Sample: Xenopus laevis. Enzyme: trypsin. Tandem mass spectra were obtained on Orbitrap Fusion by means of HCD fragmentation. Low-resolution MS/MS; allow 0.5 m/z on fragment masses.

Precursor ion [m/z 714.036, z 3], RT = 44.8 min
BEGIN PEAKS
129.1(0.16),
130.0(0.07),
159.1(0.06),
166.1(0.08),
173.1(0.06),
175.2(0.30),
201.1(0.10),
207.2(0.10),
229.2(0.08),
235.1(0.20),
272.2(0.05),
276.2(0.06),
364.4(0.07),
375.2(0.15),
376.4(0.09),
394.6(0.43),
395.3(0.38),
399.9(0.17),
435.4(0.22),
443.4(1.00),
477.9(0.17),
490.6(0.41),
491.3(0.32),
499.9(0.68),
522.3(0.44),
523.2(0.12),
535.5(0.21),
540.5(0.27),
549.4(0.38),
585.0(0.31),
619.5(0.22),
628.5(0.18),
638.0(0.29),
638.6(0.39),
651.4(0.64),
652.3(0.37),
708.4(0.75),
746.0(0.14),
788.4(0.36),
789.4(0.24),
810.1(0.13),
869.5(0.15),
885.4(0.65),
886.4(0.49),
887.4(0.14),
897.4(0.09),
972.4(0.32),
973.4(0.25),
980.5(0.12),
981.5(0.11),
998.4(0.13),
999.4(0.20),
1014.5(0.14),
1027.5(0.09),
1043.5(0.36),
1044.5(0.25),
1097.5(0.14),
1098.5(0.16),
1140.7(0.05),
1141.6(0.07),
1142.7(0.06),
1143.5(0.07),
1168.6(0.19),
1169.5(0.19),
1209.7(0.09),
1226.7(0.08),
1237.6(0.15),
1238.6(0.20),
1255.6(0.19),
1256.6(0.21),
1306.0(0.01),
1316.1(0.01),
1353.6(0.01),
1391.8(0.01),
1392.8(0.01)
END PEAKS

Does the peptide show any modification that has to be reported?
No modification to report.

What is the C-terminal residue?
Arginine, written R.

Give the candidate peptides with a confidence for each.
LDLHRDFTVASPHEFVTR
Reliability: 0.99
Also possible: none in contention

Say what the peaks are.
443.4 (y7^2) | 708.4 (p-H2O^3) | 499.9 (b8^2) | 885.4 (y7) | 651.4 (y5) | 522.3 (y4) | 394.6 (y6^2) | 549.4 (b9^2) | 1043.5 (y9) | 788.4 (y6) | 972.4 (y8) | 585.0 (b10^2) | 175.2 (y1) | 638.0 (y16^3) | 540.5 (b14^3 or b9-H2O^2) | 1044.5 (y9 M+1) | 619.5 (b11-H2O^2) | 1238.6 (b11-NH3) | 1168.6 (b10) | 1255.6 (b11) | 628.5 (b11^2) | 1237.6 (b11-H2O) | 375.2 (y3) | 1097.5 (b9) | 998.4 (b8) | 810.1 (b14^2) | 980.5 (b8-H2O) | 523.2 (y4 M+1) | 201.1 (a2) | 897.4 (b7) | 1226.7 (y11-NH3) | 229.2 (b2) | 276.2 (y2)